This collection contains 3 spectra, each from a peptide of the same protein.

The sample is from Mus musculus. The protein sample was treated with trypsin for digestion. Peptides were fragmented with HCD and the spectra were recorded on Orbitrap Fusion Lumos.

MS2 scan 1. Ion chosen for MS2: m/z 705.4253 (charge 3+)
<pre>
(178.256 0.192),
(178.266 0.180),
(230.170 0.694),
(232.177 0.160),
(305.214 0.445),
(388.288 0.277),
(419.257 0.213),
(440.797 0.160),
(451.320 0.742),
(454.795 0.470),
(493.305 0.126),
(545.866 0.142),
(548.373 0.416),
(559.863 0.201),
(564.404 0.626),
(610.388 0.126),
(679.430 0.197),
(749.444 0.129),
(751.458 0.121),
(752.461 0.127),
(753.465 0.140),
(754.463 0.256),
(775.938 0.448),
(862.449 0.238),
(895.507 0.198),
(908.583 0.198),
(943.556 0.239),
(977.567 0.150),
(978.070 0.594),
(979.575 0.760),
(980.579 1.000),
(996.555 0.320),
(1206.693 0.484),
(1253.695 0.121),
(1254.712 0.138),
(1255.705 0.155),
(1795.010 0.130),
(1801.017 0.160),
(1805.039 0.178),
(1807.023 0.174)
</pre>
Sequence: (+304.21)-NGK(+304.21)PITSEDIK(+304.21), probability 99%
Annotated peaks: intact tag (305.214), b1 (419.257), y1 (451.320), b3^2+ (454.795), b5^2+ (559.863), y2 (564.404), b6^2+ (610.388), y3 (679.430), b9^2+ (775.938), y5 (895.507), b3 (908.583), y6 (996.555), y8 (1206.693)

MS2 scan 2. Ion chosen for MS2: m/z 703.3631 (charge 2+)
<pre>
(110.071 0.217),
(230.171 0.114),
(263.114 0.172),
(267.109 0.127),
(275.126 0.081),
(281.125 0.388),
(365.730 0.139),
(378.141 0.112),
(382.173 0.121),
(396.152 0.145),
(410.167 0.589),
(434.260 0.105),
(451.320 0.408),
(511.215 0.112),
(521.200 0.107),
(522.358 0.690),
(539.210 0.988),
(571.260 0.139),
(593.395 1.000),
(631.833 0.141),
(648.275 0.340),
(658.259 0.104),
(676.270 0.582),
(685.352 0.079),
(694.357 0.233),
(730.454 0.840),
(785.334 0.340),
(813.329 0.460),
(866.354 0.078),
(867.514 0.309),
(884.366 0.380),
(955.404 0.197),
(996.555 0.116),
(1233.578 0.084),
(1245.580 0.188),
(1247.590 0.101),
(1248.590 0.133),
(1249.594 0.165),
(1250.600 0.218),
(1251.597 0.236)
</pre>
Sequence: (+42.01)-THEEHHAAK(+304.21), probability 99%
Annotated peaks: H immonium (110.071), b2-18 (263.114), int HE (267.109), int HH (275.126), b2 (281.125), y4^2+ (365.730), int HEE-18 (378.141), a3 (382.173), int HEE (396.152), b3 (410.167), y5^2+ (434.260), y1 (451.320), a4 (511.215), b4-18 (521.200), y2 (522.358), b4 (539.210), y3 (593.395), y8^2+ (631.833), a5 (648.275), b5-18 (658.259), b5 (676.270), p-18^2+ (694.357), y4 (730.454), a6 (785.334), b6 (813.329), b7-18 (866.354), y5 (867.514), b7 (884.366), b8 (955.404), y6 (996.555)

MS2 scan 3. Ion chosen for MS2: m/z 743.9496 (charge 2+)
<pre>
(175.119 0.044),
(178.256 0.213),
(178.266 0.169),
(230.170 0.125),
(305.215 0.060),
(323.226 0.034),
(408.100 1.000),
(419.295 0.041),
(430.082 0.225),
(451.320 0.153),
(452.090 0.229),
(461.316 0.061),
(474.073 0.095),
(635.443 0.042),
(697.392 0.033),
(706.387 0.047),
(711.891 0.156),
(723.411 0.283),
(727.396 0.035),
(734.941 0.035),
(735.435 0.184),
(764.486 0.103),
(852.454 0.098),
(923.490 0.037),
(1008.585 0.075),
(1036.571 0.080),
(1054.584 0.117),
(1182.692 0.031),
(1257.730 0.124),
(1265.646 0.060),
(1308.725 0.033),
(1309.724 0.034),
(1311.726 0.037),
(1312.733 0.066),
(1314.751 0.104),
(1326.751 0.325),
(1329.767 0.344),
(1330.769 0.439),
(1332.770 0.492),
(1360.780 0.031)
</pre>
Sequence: (+304.21)-RFDEAIK(+304.21), probability 99%
Annotated peaks: intact tag (305.215), y1 (451.320), b1 (461.316), y3 (635.443), b3-17 (706.387), b3 (723.411), p-18^2+ (734.941), p-17^2+ (735.435), y4 (764.486), b4 (852.454), b5 (923.490), a6 (1008.585), b6 (1036.571)

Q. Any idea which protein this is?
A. ATP-dependent 6-phosphofructokinase, muscle type (Pfkm, P47857).

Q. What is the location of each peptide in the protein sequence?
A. THEEHHAAK (2-10), NGKPITSEDIK (270-280), RFDEAIK (366-372).

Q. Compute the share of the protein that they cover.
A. Out of 780 residues, 27; that is 3%.